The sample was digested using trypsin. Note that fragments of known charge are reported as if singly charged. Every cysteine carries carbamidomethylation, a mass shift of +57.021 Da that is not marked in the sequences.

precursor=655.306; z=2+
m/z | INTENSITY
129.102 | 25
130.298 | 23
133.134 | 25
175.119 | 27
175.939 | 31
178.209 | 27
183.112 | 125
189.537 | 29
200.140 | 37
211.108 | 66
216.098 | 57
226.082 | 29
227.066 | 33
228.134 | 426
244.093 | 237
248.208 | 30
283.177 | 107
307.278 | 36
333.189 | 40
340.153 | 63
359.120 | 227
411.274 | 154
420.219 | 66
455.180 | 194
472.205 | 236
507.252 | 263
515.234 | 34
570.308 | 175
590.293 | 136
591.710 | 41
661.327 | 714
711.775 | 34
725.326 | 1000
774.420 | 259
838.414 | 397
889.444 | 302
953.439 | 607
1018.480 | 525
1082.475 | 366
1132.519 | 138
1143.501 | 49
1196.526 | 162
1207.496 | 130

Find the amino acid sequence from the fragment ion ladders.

The precursor is at m/z 655.306, its charge is 2+, and its neutral mass is 1308.597 Da.

y ladder from the C-terminus, baseline water + proton = 19.018:
y1 175.119: +156.101 = R
y3 333.189: +158.070 = possibly A + S, or G + T (order not shown)
y4 420.219: +87.030 = S
y5 507.252: +87.033 = S
y7 725.326: +218.074 = possibly A + M(+15.99), or M + S (order not shown)
y8 838.414: +113.088 = L/I
y9 953.439: +115.025 = D
y10 1082.475: +129.036 = E
y11 1196.526: +114.051 = N
Taking the last y ion from MH+ leaves 113.08 = L/I

b series (read from the N-terminus; start 1.007, a proton):
b2 228.134: +227.127 = possibly A + R, or L/I + N, or Q + V (order not shown)
b4 472.205: +244.071 = possibly D + E, or M(+15.99) + P (order not shown)

These singly charged ions give only part of the sequence: LNEDL<gap 218.074>SS<gap 158.070>R. Read L as L or I.

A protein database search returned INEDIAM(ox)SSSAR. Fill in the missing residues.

218.074 Da is AM(ox), whose residues add up to 218.073.
158.070 Da is SA, whose residues add up to 158.069.
Its calculated mass is 1308.598 Da, and the precursor gives 1308.597.

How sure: secure
Assigned peaks:
175.12  y1
200.14  a2
211.11  b2-NH3
216.10  internal NE-CO
226.08  internal NE-H2O
228.13  b2
244.09  internal NE
333.19  y3
340.15  b3-NH3
359.12  internal NED
420.22  y4
455.18  b4-NH3
472.21  b4
507.25  y5
590.29  y6-CH4SO
661.33  y7-CH4SO
725.33  y7
838.41  y8
889.44  y9-CH4SO
953.44  y9
1018.48  y10-CH4SO
1082.48  y10
1132.52  y11-CH4SO
1196.53  y11